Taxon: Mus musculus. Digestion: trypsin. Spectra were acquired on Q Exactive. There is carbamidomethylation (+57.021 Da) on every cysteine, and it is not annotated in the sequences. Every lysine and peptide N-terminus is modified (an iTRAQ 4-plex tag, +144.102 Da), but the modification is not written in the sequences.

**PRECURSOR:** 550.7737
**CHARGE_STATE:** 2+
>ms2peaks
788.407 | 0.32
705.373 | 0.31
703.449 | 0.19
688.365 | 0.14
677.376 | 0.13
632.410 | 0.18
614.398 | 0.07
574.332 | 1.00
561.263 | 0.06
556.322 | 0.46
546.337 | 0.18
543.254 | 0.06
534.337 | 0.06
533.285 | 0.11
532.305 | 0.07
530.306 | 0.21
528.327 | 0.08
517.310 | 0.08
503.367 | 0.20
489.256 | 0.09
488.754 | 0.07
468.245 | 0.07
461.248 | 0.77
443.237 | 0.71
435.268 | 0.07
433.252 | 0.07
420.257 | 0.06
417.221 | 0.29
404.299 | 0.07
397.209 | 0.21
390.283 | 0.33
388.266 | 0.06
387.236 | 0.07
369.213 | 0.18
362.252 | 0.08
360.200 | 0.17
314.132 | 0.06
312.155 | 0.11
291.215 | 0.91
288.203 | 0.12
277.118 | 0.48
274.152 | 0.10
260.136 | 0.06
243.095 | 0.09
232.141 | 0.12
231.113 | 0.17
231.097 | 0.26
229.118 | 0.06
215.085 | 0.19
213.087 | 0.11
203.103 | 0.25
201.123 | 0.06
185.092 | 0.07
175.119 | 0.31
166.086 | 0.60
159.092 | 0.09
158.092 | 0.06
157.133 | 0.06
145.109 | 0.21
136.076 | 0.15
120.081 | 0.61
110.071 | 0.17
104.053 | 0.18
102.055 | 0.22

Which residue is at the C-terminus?
Phenylalanine (F)

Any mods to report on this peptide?
None.

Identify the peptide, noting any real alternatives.
SAGTLMTEF, probability 99%

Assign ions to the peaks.
  102.055 imm E
  104.053 imm M
  120.081 imm F
  145.109 cleaved tag
  166.086 y1
  203.103 int. TE-CO
  213.087 int. TE-H2O
  231.097 int. TE
  232.141 b1
  277.118 y2-H2O
  360.200 b3
  433.252 a4
  443.237 b4-H2O
  461.248 b4
  546.337 a5
  556.322 b5-H2O
  574.332 b5
  677.376 a6
  705.373 b6
  788.407 b7-H2O

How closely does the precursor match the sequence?
The expected m/z is 550.7743, making the error -1.2 ppm.

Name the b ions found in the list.
b1, b3, b4, b5 and b6.

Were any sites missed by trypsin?
No, none.

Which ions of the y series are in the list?
y1.